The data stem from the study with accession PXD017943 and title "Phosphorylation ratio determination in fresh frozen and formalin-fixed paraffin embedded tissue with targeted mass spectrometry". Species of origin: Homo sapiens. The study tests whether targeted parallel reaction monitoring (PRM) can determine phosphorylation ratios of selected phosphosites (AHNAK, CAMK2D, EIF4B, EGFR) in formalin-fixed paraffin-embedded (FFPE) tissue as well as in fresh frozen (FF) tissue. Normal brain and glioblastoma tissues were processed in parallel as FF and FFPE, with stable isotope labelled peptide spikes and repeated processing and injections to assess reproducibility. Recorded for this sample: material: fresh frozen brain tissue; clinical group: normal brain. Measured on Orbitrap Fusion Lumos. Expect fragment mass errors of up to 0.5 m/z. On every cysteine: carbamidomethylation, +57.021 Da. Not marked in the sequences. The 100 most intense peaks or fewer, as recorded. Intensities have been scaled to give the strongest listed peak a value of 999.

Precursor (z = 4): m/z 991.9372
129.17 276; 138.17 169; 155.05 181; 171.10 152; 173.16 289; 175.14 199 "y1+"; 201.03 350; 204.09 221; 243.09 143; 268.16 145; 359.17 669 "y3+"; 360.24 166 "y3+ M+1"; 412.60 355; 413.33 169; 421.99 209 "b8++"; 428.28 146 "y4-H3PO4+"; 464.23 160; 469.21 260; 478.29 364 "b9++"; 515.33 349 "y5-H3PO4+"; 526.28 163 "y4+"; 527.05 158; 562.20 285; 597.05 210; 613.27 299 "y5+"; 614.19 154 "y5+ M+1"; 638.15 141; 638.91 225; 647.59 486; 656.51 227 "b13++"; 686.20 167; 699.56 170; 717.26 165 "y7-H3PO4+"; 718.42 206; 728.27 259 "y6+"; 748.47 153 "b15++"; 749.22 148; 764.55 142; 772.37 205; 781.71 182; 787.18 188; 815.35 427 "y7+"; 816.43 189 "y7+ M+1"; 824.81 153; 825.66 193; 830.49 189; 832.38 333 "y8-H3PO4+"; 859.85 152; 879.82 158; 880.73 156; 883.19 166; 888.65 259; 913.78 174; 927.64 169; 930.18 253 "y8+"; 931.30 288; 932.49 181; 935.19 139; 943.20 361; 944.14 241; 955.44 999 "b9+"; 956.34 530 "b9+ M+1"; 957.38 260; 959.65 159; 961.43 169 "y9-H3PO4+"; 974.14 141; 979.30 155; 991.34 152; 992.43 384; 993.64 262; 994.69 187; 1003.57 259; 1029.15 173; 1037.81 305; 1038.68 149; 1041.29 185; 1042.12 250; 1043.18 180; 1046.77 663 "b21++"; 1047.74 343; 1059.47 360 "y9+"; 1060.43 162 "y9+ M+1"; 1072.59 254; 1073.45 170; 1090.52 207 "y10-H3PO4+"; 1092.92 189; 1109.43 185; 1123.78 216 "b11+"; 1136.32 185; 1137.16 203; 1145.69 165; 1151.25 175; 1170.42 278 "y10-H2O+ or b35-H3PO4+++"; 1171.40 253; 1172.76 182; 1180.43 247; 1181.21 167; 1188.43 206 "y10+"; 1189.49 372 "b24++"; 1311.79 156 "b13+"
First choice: SRGEHSSTLPASTPSYTSGTSPTSLSSLEEDSDSS[Phospho]PSR - probable, 95%
Chemical formula: C157H251N46O72P
Explained intensity: 38%
Taxon: Homo sapiens
Precursor neutral mass: 3963.720 Da
Order not shown by the fragments: S1-T8, P10-A11, S12-T13, P14-S15, Y16-S21, P22-S24, L25-L28, P36-S37